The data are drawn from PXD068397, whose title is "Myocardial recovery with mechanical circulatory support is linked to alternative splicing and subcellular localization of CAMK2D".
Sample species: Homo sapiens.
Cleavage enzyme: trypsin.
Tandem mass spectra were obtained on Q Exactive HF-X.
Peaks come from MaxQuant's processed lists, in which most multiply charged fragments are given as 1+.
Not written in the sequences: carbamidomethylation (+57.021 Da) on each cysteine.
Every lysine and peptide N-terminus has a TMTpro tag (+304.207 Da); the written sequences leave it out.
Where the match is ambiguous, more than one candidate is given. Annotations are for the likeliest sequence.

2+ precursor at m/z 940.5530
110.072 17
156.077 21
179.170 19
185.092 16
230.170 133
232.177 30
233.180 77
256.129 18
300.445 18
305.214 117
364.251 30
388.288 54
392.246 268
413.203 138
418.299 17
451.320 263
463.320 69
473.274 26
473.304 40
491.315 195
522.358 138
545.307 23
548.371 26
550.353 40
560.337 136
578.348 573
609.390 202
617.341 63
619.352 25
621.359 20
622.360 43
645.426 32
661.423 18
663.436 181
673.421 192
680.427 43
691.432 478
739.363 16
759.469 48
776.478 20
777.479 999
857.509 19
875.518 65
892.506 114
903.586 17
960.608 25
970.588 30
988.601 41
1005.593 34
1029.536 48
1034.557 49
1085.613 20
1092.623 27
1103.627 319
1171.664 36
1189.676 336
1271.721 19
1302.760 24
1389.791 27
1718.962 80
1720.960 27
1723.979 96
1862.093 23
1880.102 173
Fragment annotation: 451.320 = y1; 522.358 = y2; 609.390 = y3; 680.427 = y4; 777.479 = y5; 892.506 = y6; 1005.593 = y7; 1092.623 = y8; 1189.676 = y9; 1302.760 = y10; 1389.791 = y11; 392.246 = b1; 491.315 = b2; 578.348 = b3; 691.432 = b4; 875.518 = b6; 988.601 = b7; 1103.627 = b8; 1271.721 = b10; 759.469 = y5-H2O; 1171.664 = y9-H2O; 473.304 = b2-H2O; 560.337 = b3-H2O; 673.421 = b4-H2O; 857.509 = b6-H2O; 970.588 = b7-H2O; 1085.613 = b8-H2O; 364.251 = a1; 463.320 = a2; 550.353 = a3; 663.436 = a4; 960.608 = a7; 1880.102 = p; 185.092 = internal PS; 256.129 = internal PAS; 413.203 = internal PSLD; 305.214 = tag ion
Best match: SVSLPSLDPASAK
Match confidence: 99%
Modifications: only the fixed ones; Calculated mass: 1879.0912 Da; Bonds covered: 12 of 12; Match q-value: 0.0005; From protein: Apolipoprotein B-100 (APOB, P04114); Precursor neutral mass: 1879.091 Da; Order not fixed by the main ion series: none